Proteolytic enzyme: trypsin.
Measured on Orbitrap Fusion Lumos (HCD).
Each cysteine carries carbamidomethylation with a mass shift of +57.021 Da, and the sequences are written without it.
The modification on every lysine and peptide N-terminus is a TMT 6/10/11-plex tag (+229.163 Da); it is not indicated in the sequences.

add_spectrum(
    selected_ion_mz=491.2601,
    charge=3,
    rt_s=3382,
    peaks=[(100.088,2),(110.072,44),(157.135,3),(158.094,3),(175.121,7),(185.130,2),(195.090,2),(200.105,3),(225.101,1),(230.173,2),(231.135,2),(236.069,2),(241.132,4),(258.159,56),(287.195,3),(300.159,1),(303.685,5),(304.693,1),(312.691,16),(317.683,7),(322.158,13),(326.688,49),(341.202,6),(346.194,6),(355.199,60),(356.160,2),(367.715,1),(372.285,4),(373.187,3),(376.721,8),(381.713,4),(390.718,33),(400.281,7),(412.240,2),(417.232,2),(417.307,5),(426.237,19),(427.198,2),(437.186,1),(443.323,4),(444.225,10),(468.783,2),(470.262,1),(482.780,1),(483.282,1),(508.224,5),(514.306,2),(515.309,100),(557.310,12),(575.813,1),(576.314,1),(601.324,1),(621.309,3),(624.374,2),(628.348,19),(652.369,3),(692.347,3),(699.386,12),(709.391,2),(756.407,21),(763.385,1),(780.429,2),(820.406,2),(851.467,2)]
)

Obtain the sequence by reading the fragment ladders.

Precursor m/z 491.2601, charge 3+, neutral mass 1470.758 Da.

y fragments, read from the C-terminus, starting with one water and one proton (19.018):
y1 175.121: +156.103 = R
y2 322.158: +147.037 = M(+15.99)
y3 437.186: +115.028 = D
y4 508.224: +71.038 = A
y5 621.309: +113.085 = L/I
y6 692.347: +71.038 = A
y7 763.385: +71.038 = A
y8 820.406: +57.021 = G
Spacing between the final y ion and MH+: 651.36 = residues not identified by this step

The b series goes from the N-terminus, and its starting value is a proton (1.007):
b1 287.195: +286.188 = G with the terminal +229.16
b2 400.281: +113.086 = L/I
b3 515.309: +115.028 = D
b4 652.369: +137.060 = H
b5 709.391: +57.022 = G
b6 780.429: +71.038 = A
b7 851.467: +71.038 = A

GLDHGAAIADM[Oxidation]R is the matched peptide, and its calculated mass is 1470.745 Da. The masses do not tell L from I, so that choice is not read from the ladders.

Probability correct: 99%
Explained peaks: 515.31: b3, 355.20: b5++, 258.16: y2-CH4SO, 326.69: b4++, 110.07: H immonium, 390.72: b6++, 756.41: y8-CH4SO, 426.24: b7++, 628.35: y6-CH4SO, 322.16: y2, 699.39: y7-CH4SO, 557.31: y5-CH4SO, 444.23: y4-CH4SO, 317.68: b4-H2O++, 175.12: y1, 400.28: b2, 346.19: b5-H2O++, 508.22: y4, 372.29: a2, 381.71: b6-H2O++, 158.09: y1-NH3, 692.35: y6, 652.37: b4, 287.20: b1, 373.19: y7-H2O++, 157.14: int AI-CO, 200.11: int GAA, 621.31: y5, 195.09: int HG, 230.17: tag ion, 417.23: b7-H2O++, 709.39: b5, 820.41: y8, 780.43: b6, 624.37: a4, 185.13: int AI, 851.47: b7, 576.31: b10++ isotope, 575.81: b10++, 763.39: y7, 300.16: int IAD, 483.28: b8++ isotope, 482.78: b8++, 437.19: y3